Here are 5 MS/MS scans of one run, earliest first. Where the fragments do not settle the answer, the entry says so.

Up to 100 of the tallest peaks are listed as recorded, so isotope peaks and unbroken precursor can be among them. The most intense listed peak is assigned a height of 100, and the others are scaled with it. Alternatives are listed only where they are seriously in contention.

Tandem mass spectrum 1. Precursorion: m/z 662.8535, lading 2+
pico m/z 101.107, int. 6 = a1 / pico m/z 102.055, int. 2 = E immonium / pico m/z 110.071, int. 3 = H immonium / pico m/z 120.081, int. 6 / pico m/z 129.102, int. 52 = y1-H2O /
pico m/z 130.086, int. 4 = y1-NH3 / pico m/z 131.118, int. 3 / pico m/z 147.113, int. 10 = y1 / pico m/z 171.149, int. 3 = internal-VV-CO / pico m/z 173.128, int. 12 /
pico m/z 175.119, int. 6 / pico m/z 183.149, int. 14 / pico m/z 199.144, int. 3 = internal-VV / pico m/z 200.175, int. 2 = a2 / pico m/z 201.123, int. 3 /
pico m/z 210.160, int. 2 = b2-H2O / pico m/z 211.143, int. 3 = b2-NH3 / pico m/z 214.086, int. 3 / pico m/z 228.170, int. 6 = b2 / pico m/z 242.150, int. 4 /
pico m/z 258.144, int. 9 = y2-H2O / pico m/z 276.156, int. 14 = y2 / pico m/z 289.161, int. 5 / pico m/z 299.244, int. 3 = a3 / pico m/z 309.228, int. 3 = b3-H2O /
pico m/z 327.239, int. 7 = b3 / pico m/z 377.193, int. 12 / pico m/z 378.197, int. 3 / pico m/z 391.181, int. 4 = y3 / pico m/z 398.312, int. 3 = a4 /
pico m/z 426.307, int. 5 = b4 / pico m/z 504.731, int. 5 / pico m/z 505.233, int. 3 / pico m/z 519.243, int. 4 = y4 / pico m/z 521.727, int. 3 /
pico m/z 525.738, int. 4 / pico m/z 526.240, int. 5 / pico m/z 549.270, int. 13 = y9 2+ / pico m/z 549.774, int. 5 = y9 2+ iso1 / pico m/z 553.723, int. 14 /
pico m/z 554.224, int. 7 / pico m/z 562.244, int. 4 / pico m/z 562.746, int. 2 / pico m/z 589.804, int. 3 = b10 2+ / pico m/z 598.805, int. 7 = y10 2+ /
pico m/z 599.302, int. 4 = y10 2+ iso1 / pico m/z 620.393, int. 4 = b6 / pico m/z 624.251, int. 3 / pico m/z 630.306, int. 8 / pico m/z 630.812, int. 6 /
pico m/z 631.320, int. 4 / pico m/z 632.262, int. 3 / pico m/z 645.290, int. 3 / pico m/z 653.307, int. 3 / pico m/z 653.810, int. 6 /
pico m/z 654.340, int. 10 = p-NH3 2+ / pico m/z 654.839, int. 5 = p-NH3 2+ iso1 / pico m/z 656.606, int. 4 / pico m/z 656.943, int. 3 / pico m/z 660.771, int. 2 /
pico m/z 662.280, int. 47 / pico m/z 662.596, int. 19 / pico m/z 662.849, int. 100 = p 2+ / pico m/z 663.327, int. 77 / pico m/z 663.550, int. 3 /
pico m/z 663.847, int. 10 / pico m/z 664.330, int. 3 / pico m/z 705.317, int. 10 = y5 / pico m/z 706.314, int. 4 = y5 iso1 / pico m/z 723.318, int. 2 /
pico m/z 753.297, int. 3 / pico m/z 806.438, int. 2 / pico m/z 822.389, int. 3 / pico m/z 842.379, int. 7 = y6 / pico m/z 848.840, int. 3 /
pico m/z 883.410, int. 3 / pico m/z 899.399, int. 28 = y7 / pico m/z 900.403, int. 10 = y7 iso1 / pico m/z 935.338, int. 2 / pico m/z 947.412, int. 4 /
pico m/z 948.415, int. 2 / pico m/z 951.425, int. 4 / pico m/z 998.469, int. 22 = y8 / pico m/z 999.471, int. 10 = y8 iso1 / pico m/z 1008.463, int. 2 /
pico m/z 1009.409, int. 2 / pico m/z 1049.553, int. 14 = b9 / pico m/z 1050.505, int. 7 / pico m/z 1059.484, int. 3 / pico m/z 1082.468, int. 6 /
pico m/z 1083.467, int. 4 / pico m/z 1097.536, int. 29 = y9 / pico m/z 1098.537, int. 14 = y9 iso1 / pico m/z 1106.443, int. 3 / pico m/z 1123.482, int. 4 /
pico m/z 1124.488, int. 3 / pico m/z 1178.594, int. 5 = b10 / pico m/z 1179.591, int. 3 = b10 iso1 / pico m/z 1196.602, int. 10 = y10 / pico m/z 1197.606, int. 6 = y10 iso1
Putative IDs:
#1 KVVVGHWQDEK, 0.99

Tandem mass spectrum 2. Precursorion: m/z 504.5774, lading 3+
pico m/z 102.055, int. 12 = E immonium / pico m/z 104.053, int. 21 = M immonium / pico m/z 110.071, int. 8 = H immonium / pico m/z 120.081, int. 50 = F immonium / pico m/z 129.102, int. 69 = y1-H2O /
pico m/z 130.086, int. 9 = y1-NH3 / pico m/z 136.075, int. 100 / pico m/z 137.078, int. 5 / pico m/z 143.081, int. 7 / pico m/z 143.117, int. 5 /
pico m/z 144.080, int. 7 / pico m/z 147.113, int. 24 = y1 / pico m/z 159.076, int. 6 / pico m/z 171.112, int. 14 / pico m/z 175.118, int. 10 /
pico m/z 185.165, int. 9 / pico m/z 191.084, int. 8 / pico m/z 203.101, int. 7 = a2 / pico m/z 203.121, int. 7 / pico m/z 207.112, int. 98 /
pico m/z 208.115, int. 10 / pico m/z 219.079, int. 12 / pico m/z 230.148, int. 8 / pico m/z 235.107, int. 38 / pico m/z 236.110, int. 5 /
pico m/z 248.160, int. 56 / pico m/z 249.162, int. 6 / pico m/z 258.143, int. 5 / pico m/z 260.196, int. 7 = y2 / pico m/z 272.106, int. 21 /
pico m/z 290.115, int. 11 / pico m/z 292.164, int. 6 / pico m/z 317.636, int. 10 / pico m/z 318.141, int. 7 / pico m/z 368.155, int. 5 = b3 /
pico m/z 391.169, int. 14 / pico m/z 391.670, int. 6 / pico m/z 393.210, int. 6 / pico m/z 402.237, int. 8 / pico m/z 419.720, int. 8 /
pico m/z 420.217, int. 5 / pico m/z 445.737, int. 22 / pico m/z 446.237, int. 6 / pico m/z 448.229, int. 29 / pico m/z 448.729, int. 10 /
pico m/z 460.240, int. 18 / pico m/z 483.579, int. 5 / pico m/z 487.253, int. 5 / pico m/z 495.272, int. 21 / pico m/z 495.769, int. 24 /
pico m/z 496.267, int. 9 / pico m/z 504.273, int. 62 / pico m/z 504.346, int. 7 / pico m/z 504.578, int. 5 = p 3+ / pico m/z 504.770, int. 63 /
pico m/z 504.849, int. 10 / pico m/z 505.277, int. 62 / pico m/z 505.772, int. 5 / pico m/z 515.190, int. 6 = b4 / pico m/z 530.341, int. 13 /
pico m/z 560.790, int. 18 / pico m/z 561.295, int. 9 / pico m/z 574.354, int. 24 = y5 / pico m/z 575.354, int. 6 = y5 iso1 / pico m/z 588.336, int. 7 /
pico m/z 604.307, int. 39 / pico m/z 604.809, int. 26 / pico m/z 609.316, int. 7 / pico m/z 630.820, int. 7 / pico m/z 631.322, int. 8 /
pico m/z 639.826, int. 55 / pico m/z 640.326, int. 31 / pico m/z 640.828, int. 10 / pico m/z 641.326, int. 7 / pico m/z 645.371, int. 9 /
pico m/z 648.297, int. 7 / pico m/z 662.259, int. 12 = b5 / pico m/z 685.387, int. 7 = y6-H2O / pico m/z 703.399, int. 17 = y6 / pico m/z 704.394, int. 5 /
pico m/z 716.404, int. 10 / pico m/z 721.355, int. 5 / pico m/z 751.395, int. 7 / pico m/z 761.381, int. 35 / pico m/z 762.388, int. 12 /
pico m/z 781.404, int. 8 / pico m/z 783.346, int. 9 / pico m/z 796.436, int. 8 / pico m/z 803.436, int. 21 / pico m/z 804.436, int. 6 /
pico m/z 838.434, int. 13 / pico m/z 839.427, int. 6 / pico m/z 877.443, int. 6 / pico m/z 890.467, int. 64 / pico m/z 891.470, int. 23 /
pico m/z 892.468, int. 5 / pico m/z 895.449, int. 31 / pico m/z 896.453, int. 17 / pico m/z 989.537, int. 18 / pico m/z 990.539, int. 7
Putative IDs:
#1 TEHM[Oxidation]FFEGEKIK, 0.99

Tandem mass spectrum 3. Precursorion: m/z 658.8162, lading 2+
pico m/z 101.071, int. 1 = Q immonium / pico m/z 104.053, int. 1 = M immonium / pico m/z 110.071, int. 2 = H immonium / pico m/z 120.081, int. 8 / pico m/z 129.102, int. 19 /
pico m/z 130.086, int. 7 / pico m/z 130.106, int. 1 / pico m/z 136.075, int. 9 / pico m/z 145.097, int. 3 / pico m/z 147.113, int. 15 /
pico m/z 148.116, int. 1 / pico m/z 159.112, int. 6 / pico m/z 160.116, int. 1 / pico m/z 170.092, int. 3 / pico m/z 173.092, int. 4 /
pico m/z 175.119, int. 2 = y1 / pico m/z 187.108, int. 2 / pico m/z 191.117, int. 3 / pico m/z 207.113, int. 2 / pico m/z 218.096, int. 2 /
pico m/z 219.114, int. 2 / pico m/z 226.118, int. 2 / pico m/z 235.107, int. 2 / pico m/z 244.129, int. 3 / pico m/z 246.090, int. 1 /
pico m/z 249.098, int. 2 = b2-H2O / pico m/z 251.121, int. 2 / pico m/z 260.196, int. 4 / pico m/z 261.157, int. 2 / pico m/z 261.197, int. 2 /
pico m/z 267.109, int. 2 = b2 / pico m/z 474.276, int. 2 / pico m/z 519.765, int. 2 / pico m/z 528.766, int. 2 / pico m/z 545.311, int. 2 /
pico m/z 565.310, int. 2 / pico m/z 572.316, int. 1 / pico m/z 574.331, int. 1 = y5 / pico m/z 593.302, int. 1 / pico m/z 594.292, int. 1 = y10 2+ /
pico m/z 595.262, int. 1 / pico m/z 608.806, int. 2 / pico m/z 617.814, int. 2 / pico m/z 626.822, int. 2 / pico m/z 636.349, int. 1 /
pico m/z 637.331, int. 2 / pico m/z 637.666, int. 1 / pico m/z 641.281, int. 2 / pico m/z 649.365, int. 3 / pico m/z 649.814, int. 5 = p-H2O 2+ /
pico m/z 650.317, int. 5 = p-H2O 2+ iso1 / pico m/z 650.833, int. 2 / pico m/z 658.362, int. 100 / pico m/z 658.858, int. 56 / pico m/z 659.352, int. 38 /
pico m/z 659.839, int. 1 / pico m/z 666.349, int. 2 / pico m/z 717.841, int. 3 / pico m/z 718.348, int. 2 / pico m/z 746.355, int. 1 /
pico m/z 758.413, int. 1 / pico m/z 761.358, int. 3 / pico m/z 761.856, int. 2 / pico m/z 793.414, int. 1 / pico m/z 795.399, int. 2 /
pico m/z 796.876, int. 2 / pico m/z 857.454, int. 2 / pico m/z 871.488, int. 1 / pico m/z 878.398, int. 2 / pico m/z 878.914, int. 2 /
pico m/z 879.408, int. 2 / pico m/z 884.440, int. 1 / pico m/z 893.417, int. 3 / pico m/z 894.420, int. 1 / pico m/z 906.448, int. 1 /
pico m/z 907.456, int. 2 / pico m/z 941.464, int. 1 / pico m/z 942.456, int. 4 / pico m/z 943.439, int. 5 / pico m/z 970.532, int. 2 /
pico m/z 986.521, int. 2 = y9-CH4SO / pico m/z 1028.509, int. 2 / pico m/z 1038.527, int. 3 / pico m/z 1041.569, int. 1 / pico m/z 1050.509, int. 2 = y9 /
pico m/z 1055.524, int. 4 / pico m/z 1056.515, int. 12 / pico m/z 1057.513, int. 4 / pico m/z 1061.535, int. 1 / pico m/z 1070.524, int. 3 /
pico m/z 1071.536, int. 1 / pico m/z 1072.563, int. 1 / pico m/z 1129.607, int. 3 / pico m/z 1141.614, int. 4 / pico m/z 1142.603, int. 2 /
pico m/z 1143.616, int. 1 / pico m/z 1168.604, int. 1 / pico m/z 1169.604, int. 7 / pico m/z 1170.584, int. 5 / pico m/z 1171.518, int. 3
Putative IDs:
#1 EHDM[Oxidation]TILQTGR, 0.80

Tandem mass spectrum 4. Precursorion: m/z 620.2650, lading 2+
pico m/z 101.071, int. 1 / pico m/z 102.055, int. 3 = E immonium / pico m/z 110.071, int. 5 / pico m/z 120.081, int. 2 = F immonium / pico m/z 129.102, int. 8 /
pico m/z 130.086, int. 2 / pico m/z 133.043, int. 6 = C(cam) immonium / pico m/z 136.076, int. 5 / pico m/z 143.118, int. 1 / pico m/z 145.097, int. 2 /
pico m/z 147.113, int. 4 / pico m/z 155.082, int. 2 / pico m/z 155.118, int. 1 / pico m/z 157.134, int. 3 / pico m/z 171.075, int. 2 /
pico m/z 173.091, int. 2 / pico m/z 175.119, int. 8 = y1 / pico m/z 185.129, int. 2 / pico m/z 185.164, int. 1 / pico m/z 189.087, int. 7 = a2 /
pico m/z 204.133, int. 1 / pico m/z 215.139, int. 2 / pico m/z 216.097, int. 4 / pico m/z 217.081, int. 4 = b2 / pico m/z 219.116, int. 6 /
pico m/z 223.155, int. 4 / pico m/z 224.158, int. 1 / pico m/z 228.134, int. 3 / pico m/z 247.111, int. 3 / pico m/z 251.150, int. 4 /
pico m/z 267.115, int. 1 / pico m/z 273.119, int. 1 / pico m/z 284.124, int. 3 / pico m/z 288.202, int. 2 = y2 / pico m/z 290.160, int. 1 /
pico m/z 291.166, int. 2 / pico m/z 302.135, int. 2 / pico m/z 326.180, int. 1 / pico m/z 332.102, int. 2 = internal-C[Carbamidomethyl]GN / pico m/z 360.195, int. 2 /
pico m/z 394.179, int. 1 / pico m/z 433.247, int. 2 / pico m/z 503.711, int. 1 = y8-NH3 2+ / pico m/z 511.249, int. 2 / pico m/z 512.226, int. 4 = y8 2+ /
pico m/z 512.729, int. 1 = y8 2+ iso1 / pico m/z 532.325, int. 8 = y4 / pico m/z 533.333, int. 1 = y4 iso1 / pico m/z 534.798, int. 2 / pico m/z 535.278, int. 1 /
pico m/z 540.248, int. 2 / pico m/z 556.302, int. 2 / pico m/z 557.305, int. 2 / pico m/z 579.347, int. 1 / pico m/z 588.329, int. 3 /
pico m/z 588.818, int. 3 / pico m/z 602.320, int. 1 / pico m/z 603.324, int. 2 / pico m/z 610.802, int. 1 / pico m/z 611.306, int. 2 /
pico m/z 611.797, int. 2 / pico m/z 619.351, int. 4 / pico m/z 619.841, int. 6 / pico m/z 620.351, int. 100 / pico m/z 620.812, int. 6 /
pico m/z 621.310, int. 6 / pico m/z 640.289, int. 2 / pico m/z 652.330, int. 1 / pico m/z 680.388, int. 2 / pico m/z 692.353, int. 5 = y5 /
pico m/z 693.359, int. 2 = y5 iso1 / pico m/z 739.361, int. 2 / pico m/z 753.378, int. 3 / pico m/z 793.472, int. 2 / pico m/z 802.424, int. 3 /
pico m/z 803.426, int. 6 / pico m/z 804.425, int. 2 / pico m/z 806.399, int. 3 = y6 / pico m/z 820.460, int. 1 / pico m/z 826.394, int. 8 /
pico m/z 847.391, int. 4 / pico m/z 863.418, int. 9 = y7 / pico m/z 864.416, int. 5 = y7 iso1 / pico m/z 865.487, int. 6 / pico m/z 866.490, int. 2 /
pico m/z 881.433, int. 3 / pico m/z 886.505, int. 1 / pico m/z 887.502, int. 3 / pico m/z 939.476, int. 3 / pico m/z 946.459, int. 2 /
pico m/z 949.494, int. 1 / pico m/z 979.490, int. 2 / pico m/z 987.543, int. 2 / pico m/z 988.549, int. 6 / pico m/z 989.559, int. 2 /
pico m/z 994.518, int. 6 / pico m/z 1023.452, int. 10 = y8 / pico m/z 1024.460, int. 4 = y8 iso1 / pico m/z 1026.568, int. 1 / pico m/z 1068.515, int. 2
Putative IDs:
#1 SEC[Carbamidomethyl]GNC[Carbamidomethyl]PFLR, 0.99
Probably co-isolated: ATEISVEGYSGK, charge 2, m/z 620.81; its peaks: y1 147.11, b2 173.09, y2 204.13, y3 291.17, b3 302.14, y5 511.25, y6 640.29, y7 739.36, y8 826.39, y9 939.48, y10 1068.52

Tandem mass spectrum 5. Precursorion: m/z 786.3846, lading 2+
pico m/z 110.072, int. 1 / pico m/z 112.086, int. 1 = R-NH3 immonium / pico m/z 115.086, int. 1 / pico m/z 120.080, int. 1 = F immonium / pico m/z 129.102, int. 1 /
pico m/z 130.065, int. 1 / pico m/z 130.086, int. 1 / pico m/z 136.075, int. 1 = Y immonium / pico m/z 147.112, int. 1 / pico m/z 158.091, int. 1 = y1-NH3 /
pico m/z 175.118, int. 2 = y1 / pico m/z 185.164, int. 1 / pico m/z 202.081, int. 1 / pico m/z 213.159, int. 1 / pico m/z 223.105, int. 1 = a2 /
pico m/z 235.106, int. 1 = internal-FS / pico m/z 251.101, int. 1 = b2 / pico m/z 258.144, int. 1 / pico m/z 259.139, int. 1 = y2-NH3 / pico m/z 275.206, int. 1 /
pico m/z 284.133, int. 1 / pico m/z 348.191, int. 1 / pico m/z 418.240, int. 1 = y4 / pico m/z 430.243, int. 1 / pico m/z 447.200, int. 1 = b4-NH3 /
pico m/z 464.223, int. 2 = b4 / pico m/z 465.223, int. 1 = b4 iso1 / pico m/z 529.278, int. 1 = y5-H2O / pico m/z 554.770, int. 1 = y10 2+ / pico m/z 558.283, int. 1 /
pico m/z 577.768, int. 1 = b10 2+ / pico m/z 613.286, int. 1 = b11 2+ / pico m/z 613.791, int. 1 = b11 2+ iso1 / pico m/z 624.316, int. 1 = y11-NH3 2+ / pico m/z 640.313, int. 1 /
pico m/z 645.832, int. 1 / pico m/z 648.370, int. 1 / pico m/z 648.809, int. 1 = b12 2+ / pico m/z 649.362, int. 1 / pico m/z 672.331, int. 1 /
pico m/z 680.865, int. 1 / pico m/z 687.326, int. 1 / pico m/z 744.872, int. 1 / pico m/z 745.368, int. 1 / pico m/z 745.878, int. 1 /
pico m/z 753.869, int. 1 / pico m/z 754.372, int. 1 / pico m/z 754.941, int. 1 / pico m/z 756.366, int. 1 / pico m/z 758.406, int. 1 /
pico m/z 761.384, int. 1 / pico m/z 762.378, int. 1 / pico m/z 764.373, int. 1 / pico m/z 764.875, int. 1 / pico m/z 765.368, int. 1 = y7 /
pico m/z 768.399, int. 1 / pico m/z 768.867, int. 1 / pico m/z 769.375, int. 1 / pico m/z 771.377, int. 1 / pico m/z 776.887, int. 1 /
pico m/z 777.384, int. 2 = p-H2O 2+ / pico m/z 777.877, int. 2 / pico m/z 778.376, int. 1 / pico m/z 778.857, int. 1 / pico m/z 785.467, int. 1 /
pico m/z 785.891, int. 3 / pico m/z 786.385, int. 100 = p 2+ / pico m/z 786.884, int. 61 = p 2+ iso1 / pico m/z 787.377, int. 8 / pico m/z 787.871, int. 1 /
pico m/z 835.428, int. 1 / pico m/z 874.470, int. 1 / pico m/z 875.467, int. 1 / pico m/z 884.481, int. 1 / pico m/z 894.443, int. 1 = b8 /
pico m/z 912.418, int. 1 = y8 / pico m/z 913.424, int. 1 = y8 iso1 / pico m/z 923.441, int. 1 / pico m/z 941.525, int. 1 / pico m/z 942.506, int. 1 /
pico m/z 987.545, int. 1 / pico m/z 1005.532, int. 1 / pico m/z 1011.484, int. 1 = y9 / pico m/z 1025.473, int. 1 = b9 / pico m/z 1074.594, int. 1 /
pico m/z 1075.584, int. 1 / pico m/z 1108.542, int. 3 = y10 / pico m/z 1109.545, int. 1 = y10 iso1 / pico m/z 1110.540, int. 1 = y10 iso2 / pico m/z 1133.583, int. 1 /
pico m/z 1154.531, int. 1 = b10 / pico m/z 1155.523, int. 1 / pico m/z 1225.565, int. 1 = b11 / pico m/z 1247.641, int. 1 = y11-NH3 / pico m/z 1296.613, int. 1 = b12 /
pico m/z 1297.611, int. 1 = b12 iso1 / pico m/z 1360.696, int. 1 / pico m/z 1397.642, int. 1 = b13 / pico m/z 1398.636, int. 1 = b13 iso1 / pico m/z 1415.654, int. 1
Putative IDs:
#1 YSGRPVFSMEAATR, 0.99

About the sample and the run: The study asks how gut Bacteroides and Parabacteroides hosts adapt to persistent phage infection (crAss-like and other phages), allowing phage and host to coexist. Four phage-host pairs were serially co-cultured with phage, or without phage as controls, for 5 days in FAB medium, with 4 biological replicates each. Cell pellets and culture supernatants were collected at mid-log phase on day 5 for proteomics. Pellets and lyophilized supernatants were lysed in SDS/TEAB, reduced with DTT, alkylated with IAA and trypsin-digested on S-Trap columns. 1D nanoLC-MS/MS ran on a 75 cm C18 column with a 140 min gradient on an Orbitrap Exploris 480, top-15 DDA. Proteins were subjected to digestion with trypsin. Acquired on Orbitrap Exploris 480 with HCD.